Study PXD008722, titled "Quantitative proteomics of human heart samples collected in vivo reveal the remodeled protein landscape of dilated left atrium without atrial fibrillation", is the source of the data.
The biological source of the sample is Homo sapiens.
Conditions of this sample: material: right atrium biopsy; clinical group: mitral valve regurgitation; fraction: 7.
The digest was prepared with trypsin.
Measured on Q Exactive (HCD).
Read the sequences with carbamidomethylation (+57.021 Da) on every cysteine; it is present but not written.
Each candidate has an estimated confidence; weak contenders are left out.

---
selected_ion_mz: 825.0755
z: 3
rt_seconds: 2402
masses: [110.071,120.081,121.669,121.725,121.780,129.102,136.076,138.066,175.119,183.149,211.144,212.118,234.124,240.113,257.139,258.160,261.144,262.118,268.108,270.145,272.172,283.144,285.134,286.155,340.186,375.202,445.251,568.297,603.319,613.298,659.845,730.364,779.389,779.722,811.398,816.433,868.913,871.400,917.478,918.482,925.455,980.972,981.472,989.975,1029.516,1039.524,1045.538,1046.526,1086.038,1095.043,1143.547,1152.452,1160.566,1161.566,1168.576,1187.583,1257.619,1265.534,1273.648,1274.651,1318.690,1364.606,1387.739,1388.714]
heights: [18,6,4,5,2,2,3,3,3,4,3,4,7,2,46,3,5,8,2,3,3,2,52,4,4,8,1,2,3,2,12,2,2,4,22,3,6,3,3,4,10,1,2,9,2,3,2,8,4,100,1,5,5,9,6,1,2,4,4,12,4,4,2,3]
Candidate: HFPIEIDSTDYVSSGPSVRNPR
Posterior probability: 90%
Calculated mass: 2472.2034 Da
Precursor error: +0.5 ppm
Intensity explained: 71%
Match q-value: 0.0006
Taxon: Homo sapiens
Neutral mass: 2472.205 Da
Stretches of unproven order: S8-D10, Y11-N20
Matched peaks:
mz,ion
1095.043,y20++
285.134,b2
257.139,a2
811.398,y15++
110.071,Imm-H
659.845,y12++
925.455,y17++
989.975,y18++
1046.526,y19++
120.081,Imm-F
868.913,y16++
1168.576,y21++
183.149,internal PI-CO
340.186,internal PIE
1086.038,y20-H2O++
1318.690,y12
779.722,y21+++ iso1
136.076,Imm-Y
1039.524,y10-NH3
175.119,y1
272.172,y2
211.144,internal PI
981.472,y18-H2O++ iso1
730.364,y20+++
779.389,y21+++
568.297,internal PIEID
980.972,y18-H2O++
Another precursor seems to contribute: NFILDQTNVSAAAQR/2 at m/z 824.43, with b2 262.118, b3 375.202, y4 445.251, y6 603.319, y8 816.433, y9 917.478, y10 1045.538, y11 1160.566, y12 1273.648